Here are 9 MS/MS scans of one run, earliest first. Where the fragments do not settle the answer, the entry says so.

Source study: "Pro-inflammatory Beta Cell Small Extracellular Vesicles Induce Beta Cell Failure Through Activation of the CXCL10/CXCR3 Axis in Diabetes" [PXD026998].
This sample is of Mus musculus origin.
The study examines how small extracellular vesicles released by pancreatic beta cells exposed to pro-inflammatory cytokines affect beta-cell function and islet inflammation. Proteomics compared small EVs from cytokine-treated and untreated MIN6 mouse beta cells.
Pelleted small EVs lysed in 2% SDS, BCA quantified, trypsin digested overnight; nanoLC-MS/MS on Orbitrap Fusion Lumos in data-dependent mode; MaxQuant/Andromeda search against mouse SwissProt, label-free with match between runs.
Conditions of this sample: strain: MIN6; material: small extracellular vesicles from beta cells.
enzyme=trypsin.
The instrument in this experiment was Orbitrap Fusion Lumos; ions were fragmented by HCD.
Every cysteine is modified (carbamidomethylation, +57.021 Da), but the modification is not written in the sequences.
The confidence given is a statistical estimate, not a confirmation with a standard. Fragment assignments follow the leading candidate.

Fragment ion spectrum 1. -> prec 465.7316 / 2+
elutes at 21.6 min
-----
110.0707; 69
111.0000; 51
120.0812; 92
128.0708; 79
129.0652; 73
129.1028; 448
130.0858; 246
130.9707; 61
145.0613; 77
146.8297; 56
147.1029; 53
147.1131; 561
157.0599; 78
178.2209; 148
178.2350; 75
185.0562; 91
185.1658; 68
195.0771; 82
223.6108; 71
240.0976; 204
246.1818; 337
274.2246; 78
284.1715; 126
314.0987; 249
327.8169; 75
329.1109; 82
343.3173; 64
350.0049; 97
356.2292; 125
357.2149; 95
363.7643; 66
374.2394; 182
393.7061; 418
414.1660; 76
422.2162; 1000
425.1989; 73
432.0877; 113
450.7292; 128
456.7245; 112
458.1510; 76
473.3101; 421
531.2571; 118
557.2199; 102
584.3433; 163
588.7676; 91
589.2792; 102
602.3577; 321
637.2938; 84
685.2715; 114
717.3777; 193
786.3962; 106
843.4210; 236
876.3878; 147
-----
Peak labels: 147.1131 (y1); 246.1818 (y2); 374.2394 (y3); 473.3101 (y4); 602.3577 (y5); 717.3777 (y6); 786.3962 (y7); 393.7061 (y7^2); 843.4210 (y8); 422.2162 (y8^2); 145.0613 (b2); 329.1109 (b4); 458.1510 (b5); 557.2199 (b6); 685.2715 (b7); 129.1028 (y1-H2O); 130.0858 (y1-NH3); 356.2292 (y3-H2O); 357.2149 (y3-NH3); 584.3433 (y5-H2O); 456.7245 (prec-H2O^2); 157.0599 (int. S(-h2o)D-CO); 185.0562 (int. S(-h2o)D); 314.0987 (int. S(-h2o)DE)
Assignment: SGS(-h2o)DEVQVK (probable)
Calculated mass: 929.4454 Da

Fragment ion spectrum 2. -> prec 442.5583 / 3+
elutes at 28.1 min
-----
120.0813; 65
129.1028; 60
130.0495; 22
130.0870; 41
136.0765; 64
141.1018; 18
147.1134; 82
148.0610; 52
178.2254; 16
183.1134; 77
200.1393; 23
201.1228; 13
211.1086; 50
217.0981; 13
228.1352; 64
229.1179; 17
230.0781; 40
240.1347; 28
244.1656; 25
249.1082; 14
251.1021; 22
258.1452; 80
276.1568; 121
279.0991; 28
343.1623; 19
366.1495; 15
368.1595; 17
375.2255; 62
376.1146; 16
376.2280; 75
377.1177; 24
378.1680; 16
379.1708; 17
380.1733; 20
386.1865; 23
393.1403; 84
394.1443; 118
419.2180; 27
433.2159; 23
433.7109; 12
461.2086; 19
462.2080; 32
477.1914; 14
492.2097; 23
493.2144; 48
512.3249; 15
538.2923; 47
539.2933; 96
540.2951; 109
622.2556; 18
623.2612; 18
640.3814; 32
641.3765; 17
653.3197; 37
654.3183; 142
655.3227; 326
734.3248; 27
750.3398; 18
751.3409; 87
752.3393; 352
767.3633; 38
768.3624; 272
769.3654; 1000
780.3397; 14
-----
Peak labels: 147.1134 (y1); 654.3183 (y5); 258.1452 (b2); 211.1086 (b3^2); 129.1028 (y1-H2O); 130.0870 (y1-NH3); 240.1347 (b2-H2O); 136.0765 (Y immonium); 655.3227 (y5 13C)
Assignment: EKYIHENYTK with an M+1 precursor (outside chance)

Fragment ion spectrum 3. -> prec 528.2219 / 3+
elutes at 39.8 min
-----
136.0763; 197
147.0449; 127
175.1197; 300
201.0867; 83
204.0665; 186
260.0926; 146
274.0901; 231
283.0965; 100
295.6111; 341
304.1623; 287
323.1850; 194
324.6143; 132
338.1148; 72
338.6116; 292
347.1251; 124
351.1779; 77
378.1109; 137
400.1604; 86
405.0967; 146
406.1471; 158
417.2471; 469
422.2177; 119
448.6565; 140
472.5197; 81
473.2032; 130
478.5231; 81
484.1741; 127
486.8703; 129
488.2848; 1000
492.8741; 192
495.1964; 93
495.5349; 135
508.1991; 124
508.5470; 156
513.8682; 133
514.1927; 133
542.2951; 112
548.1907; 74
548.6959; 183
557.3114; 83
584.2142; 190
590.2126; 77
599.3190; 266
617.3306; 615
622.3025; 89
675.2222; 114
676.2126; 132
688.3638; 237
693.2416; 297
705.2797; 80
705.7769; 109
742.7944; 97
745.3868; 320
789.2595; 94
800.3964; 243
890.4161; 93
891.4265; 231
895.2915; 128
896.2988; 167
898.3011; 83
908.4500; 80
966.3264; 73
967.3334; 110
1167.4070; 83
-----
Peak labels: 175.1197 (y1); 304.1623 (y2); 417.2471 (y3); 488.2848 (y4); 617.3306 (y5); 688.3638 (y6); 745.3868 (y7); 908.4500 (y8); 495.1964 (y14^3); 351.1779 (b4); 422.2177 (b5); 895.2915 (b9); 966.3264 (b10); 548.1907 (b11^2); 599.3190 (y5-H2O); 891.4265 (y8-NH3); 323.1850 (a4); 201.0867 (int. AE); 136.0763 (Y immonium); 495.5349 (y14^3 13C)
Assignment: VGGHAAEYGAEALER with an iron(III) ion in place of three protons (+52.911 Da); the site is not settled (probable)

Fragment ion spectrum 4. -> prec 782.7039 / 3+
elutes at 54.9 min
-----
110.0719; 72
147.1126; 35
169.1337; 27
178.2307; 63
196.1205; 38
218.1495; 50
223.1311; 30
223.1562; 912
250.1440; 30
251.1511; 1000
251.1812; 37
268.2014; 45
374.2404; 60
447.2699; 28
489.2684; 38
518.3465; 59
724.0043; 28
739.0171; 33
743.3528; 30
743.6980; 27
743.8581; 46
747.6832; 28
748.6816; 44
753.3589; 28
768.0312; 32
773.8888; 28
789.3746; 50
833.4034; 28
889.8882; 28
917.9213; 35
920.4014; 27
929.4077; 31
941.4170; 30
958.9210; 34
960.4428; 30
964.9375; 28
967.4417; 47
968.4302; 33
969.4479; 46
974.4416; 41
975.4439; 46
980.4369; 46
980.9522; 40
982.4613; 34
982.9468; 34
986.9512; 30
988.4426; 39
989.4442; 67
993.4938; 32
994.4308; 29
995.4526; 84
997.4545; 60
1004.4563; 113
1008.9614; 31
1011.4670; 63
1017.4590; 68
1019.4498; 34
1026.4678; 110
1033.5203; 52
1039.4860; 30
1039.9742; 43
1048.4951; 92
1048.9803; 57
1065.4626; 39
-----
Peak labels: no assignments
Assignment: no peptide assigned

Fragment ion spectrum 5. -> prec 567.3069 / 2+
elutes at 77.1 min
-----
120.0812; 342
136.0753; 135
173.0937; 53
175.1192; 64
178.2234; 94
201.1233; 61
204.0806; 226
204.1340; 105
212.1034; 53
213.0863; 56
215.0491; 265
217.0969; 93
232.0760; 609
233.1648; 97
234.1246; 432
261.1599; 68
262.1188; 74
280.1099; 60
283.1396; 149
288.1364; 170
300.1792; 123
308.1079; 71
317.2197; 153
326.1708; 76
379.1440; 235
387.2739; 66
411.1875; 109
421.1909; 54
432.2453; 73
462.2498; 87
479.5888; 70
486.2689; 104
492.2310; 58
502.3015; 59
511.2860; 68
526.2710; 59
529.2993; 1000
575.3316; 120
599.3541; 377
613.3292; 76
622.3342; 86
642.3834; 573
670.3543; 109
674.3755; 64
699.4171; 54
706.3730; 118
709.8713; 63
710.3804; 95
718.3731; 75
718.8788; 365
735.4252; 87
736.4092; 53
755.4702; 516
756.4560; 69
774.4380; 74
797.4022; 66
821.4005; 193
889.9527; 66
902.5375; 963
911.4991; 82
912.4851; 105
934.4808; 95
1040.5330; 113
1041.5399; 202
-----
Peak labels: 204.1340 (y2); 317.2197 (y3); 432.2453 (y4); 529.2993 (y5); 642.3834 (y6); 755.4702 (y7); 902.5375 (y8); 232.0760 (b2); 379.1440 (b3); 492.2310 (b4); 511.2860 (y5-H2O); 204.0806 (a2); 213.0863 (int. PD); 233.1648 (int. FI-CO); 261.1599 (int. FI); 280.1099 (int. CF-CO); 308.1079 (int. CF); 326.1708 (int. LPD); 421.1909 (int. CFI); 120.0812 (F immonium)
Assignment: ACFILPDLGK (secure)
Calculated mass: 1132.5951 Da

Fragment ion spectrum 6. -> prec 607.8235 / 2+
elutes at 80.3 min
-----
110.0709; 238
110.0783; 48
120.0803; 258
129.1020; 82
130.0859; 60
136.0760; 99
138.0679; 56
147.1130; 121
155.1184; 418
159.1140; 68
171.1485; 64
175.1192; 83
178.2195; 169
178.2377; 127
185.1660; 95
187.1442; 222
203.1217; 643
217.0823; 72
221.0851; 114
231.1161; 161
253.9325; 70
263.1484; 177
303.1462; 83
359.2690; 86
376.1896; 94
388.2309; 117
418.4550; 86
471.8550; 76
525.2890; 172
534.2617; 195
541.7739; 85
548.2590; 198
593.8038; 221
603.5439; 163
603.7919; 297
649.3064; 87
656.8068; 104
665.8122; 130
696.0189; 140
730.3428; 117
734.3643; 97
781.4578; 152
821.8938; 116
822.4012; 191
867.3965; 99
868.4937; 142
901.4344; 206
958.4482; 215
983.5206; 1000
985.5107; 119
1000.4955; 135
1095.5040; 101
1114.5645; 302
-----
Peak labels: 147.1130 (y1); 359.2690 (y3); 781.4578 (y6); 868.4937 (y7); 983.5206 (y8); 1114.5645 (y9); 231.1161 (b2); 129.1020 (y1-H2O); 130.0859 (y1-NH3); 203.1217 (a2); 120.0803 (F immonium)
Assignment: VMDSFQFLVK with an M+1 precursor (secure)
Calculated mass: 1212.6213 Da

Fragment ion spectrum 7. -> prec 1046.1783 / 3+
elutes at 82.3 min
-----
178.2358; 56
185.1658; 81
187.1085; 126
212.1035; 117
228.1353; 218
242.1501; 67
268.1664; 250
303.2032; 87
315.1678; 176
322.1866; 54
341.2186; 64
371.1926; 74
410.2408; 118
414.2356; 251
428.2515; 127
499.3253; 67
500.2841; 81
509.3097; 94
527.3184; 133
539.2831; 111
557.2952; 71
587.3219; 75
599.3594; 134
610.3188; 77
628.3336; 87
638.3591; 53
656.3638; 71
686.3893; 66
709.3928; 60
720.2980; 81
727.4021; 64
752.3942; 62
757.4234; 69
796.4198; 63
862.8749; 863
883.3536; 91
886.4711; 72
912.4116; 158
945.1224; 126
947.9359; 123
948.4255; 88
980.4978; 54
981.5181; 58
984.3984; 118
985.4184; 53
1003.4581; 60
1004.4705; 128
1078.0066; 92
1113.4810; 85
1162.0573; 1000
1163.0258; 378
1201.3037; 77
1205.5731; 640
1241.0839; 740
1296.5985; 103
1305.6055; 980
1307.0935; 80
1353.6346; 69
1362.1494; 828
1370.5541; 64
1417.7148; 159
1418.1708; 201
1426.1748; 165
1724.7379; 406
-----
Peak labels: no assignments
Assignment: no confident match

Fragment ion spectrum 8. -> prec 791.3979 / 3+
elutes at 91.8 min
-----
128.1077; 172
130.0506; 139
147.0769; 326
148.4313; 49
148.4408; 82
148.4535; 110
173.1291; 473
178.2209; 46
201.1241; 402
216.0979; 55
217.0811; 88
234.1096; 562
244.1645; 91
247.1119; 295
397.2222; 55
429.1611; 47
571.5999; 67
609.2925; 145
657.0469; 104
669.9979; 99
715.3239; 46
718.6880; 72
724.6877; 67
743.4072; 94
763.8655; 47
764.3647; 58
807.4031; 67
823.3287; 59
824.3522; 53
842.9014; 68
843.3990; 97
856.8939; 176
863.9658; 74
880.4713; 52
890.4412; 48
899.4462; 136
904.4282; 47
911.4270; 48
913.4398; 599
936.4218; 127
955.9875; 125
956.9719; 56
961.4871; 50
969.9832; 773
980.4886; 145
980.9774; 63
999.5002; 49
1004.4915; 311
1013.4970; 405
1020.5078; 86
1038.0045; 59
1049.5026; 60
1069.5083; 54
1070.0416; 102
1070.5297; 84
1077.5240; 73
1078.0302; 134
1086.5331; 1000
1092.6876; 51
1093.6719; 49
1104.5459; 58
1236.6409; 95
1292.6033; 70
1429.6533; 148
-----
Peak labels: 147.0769 (y1); 234.1096 (y2); 743.4072 (y6); 880.4713 (y7); 1236.6409 (y10); 980.4886 (y16^2); 1038.0045 (y17^2); 1086.5331 (y18^2); 724.6877 (y18^3); 201.1241 (b2); 1013.4970 (b17^2); 1070.0416 (b18^2); 130.0506 (y1-NH3); 216.0979 (y2-H2O); 217.0811 (y2-NH3); 1077.5240 (y18-H2O^2); 1004.4915 (b17-H2O^2); 1104.5459 (b19-H2O^2); 173.1291 (a2); 397.2222 (int. PWL); 429.1611 (int. PDTD); 1078.0302 (y18-H2O^2 13C)
Assignment: VTPDTDWAHLLQDHPWLLSQ (probable)
Calculated mass: 2371.1597 Da

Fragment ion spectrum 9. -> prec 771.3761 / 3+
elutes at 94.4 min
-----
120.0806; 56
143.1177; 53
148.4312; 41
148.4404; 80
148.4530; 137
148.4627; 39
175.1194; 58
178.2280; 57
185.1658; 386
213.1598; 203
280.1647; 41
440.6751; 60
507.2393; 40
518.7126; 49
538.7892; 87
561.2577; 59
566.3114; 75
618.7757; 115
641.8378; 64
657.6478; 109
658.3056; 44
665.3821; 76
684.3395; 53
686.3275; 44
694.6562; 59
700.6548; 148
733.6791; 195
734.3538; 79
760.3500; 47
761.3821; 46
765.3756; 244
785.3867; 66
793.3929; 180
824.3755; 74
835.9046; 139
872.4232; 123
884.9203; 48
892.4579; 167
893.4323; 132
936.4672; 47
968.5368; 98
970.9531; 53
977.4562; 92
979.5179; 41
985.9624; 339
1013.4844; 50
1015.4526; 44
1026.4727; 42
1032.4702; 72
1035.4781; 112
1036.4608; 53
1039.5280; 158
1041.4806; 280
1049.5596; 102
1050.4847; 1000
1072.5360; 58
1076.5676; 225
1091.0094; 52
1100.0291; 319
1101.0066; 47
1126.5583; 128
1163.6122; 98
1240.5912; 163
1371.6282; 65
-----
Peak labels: no assignments
Assignment: unassigned